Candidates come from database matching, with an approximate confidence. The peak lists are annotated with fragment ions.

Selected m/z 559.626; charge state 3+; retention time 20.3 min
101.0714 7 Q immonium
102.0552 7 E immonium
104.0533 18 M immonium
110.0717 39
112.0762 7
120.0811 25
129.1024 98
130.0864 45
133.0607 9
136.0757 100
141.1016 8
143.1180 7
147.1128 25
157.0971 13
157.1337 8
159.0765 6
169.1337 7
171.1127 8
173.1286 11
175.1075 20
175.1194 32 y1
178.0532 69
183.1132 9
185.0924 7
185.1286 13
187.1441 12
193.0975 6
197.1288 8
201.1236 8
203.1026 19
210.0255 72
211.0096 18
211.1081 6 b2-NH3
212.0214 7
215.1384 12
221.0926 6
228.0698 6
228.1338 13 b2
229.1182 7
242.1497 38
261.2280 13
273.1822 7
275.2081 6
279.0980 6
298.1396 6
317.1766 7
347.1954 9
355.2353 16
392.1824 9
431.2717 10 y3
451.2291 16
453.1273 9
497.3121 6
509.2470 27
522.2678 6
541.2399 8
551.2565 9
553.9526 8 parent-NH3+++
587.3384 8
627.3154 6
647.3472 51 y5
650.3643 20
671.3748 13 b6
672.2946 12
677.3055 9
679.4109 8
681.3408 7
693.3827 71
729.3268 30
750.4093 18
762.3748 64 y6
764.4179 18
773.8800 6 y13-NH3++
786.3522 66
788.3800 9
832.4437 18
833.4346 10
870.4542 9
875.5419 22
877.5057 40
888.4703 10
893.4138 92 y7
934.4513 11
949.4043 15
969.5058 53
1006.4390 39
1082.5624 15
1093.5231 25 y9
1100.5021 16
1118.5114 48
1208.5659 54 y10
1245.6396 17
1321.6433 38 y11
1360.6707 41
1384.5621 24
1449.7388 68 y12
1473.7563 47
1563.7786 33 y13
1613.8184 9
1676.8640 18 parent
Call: INKLDSIMDSEQKR, probability 99%
Modifications: none | Monoisotopic mass: 1675.8563 Da | Explained intensity: 26% | Source protein: Ribonuclease L inhibitor family protein (ACA1_325180, L8GQH0) | Position in protein: 588-601 | Protein's organism: Acanthamoeba castellanii | Order not fixed by the main ion series: S10-E11, Q12-K13

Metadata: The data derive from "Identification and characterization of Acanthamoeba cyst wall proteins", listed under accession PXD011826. The origin of the sample is Acanthamoeba castellanii str. Neff. The sample: strain: Neff; material: purified mature cyst walls. Peptides were produced with trypsin as the protease.